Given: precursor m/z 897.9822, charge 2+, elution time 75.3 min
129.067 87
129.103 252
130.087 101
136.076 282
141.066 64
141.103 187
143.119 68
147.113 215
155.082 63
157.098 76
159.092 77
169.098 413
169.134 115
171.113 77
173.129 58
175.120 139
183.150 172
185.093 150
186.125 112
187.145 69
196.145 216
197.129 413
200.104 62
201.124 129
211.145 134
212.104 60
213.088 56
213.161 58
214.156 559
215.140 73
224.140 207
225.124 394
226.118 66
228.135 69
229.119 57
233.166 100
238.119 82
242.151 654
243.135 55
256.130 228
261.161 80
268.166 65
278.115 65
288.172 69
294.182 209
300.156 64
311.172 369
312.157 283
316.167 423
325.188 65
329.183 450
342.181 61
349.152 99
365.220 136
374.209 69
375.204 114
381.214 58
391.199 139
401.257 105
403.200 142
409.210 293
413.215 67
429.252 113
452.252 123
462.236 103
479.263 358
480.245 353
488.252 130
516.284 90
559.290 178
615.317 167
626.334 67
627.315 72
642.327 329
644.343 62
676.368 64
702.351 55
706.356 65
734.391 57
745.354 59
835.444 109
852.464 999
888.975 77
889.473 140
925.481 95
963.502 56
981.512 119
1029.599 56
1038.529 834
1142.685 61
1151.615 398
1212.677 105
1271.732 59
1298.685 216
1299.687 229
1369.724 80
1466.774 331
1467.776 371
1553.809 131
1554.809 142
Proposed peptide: QLSPAFLGEPIYNAFK - 99%
Mods: none
Elemental formula: C86H127N19O23
Precursor mass error: +8.1 ppm
Explained intensity: 81%
Cleavages seen: 13 of 15
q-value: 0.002
Residues whose order the peaks leave open: Q1-L2, P10-I11
Marked peaks: [(147.113, "y1+"), (294.182, "y2+"), (365.220, "y3+"), (479.263, "y4+"), (642.327, "y5+"), (852.464, "y7+"), (981.512, "y8+"), (1038.529, "y9+"), (1151.615, "y10+"), (1298.685, "y11+"), (1369.724, "y12+"), (1466.774, "y13+"), (1553.809, "y14+"), (242.151, "b2+"), (329.183, "b3+"), (644.343, "b6+"), (129.103, "y1-H2O+"), (130.087, "y1-NH3+"), (462.236, "y4-NH3+"), (835.444, "y7-NH3+"), (963.502, "y8-H2O+"), (224.140, "b2-H2O+"), (225.124, "b2-NH3+"), (311.172, "b3-H2O+"), (312.157, "b3-NH3+"), (409.210, "b4-NH3+"), (480.245, "b5-NH3+"), (626.334, "b6-H2O+"), (627.315, "b6-NH3+"), (925.481, "b9-H2O+"), (214.156, "a2+"), (888.975, "p-H2O++"), (889.473, "p-NH3++"), (141.103, "internal-PA-CO"), (143.119, "internal-LG-CO"), (157.098, "internal-SP-CO"), (169.098, "internal-PA"), (171.113, "internal-LG"), (173.129, "internal-LS-CO"), (183.150, "internal-PI-CO"), (185.093, "internal-SP"), (201.124, "internal-LS"), (211.145, "internal-PI"), (233.166, "internal-FL-CO"), (238.119, "internal-SPA-H2O"), (256.130, "internal-SPA"), (261.161, "internal-FL"), (278.115, "internal-YN"), (300.156, "internal-LGE"), (316.167, "internal-PAF"), (349.152, "internal-YNA"), (374.209, "internal-PIY"), (391.199, "internal-IYN"), (403.200, "internal-SPAF"), (429.252, "internal-PAFL"), (488.252, "internal-PIYN"), (559.290, "internal-PIYNA"), (615.317, "internal-PAFLGE"), (706.356, "internal-PIYNAF"), (136.076, "immonium Y"), (1299.687, "y11+ M+1"), (1467.776, "y13+ M+1"), (1554.809, "y14+ M+1")]

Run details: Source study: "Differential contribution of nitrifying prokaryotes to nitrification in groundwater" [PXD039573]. Cleaved with trypsin. The measurements used Q Exactive HF as the mass spectrometer and HCD for fragmentation.